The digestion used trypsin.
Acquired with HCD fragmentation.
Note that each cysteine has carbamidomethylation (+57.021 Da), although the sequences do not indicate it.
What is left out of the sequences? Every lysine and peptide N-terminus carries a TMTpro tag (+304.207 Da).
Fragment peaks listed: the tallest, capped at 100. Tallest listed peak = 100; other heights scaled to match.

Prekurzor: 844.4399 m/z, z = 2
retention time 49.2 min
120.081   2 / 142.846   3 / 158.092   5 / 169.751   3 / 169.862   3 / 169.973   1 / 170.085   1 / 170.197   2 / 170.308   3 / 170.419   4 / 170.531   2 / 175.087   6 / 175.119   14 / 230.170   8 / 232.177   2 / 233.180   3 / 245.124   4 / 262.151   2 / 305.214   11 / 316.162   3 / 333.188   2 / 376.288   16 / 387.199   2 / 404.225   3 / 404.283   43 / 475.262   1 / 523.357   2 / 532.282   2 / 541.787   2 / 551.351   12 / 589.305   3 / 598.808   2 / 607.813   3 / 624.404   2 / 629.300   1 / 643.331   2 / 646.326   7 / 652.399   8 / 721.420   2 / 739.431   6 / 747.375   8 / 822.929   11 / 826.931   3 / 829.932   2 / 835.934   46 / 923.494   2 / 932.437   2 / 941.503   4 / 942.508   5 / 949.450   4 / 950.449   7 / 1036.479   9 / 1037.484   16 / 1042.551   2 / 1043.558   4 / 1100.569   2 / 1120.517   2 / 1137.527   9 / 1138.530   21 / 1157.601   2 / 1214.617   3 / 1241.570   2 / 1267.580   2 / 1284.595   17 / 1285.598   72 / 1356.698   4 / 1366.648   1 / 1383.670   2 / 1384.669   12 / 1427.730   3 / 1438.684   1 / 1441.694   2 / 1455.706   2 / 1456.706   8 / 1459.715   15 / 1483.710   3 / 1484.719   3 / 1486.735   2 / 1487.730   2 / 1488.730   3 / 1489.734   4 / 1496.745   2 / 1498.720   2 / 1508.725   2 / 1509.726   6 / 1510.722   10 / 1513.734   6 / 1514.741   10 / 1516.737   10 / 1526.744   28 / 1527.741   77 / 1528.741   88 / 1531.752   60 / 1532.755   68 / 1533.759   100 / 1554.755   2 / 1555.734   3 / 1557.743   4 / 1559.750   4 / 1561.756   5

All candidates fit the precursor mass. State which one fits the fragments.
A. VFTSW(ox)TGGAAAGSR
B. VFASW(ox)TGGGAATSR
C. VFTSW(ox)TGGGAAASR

Candidate C.

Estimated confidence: 0.90
Matched peaks: 120.08: imm(F); 158.09: y1-NH3; 175.12: y1; 245.12: y2-NH3; 262.15: y2; 305.21: intact tag; 316.16: y3-NH3; 333.19: y3; 376.29: a1; 387.20: y4-NH3; 404.23: y4; 404.28: b1; 475.26: y5; 523.36: a2; 532.28: y6; 551.35: b2; 589.31: y7; 624.40: a3; 629.30: y8-NH3; 646.33: y8; 652.40: b3; 721.42: b4-H2O; 739.43: b4; 747.38: y9; 835.93: prec-NH3 2+; 923.49: b5-H2O; 941.50: b5; 949.45: y10; 1036.48: y11; 1042.55: b6; 1137.53: y12; 1267.58: y13-NH3; 1284.60: y13